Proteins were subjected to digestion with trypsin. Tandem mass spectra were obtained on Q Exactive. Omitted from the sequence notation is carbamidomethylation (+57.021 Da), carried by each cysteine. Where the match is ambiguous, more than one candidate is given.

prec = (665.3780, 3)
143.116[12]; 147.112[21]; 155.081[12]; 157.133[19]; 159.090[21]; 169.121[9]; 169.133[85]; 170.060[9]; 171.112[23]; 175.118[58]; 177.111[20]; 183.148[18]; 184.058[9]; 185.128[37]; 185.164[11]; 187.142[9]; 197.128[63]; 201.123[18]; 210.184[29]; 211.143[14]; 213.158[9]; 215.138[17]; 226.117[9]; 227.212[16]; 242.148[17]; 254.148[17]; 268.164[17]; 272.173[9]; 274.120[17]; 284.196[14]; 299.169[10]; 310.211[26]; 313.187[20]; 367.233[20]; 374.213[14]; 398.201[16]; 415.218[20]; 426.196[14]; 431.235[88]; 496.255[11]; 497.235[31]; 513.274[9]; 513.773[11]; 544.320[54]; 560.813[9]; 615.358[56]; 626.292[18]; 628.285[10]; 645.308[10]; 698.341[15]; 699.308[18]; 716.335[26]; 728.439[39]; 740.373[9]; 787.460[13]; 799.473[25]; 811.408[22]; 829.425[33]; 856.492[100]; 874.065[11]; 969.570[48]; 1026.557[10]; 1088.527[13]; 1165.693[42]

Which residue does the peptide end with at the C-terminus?
Arginine, R.

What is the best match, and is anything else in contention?
QSGGIAMALPVLGALALGAQR
How sure: very high, 99%

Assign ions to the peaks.
internal GI-CO: 143.116
internal IA-CO: 157.133
internal PV-CO: 169.133
internal GI: 171.112
y1: 175.118
internal LP-CO: 183.148
internal IA: 185.128
internal VL-CO: 185.164
internal PV: 197.128
internal LP: 211.143
internal VL: 213.158
internal GIA: 242.148
internal AMA: 274.120
internal GGIA: 299.169
internal LPV: 310.211
internal GALA: 313.187
internal PVLG: 367.233
y3: 374.213
b5-NH3: 426.196
y4: 431.235
b6-H2O: 496.255
b6-NH3: 497.235
y5: 544.320
y6: 615.358
b7-NH3: 628.285
b7: 645.308
b8-H2O: 698.341
b8-NH3: 699.308
b8: 716.335
y7: 728.439
y8: 799.473
b9-H2O: 811.408
b9: 829.425
y9: 856.492
y10: 969.570
y12: 1165.693

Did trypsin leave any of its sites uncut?
Missed cleavages: none.

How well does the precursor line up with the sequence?
Theoretical m/z 665.3787; mass error -1.0 ppm.

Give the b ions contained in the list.
b7, b8 and b9.